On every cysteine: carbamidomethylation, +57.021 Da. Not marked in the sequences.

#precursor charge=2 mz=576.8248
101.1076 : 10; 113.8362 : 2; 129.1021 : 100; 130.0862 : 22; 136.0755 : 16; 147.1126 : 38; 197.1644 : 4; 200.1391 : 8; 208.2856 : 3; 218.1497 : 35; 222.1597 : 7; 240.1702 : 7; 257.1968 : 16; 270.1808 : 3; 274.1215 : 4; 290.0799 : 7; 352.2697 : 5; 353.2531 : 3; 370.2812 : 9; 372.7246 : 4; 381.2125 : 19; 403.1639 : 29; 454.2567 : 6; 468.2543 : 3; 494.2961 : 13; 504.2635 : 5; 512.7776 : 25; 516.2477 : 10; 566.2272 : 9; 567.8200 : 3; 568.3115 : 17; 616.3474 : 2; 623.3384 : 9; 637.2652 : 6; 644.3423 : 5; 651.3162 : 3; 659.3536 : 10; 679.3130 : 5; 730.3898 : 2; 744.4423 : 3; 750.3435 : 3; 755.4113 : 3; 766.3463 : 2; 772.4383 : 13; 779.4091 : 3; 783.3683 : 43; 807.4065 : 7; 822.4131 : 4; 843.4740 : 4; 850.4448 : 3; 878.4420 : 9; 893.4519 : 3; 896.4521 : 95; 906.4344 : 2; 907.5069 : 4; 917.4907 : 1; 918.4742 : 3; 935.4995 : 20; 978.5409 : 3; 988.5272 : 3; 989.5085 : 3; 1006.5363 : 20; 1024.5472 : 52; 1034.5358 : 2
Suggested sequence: KKICELYAK, low / KKLCELYAK, low
Neutral mass: 1151.635 Da
Fragment ions for the first candidate:
101.1076 a(1)+
129.1021 y(1)-H2O+
130.0862 y(1)-NH3+
136.0755 Y immonium
147.1126 y(1)+
200.1391 y(2)-H2O+
218.1497 y(2)+
240.1702 b(2)-NH3+
257.1968 b(2)+
274.1215 int. IC
290.0799 int. CE
352.2697 b(3)-H2O+
353.2531 b(3)-NH3+
370.2812 b(3)+
381.2125 y(3)+
403.1639 int. ICE
468.2543 b(7)++
494.2961 y(4)+
504.2635 y(8)-NH3++
512.7776 y(8)++
516.2477 int. ICEL
566.2272 int. CELY
567.8200 precursor-H2O++
568.3115 precursor-NH3++
623.3384 y(5)+
659.3536 b(5)+
744.4423 a(6)+
755.4113 b(6)-NH3+
766.3463 y(6)-NH3+
772.4383 b(6)+
783.3683 y(6)+
878.4420 y(7)-H2O+
896.4521 y(7)+
907.5069 a(7)+
917.4907 b(7)-H2O+
918.4742 b(7)-NH3+
935.4995 b(7)+
978.5409 a(8)+
988.5272 b(8)-H2O+
989.5085 b(8)-NH3+
1006.5363 b(8)+
1024.5472 y(8)+

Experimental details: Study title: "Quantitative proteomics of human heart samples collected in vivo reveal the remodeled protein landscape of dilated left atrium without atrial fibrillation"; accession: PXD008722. The sample was prepared from Homo sapiens. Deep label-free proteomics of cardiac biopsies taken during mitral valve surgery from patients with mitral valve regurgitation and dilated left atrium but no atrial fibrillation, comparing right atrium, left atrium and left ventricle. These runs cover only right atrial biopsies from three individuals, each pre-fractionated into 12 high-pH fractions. Cleaved with trypsin. Run on Q Exactive, fragmented with HCD.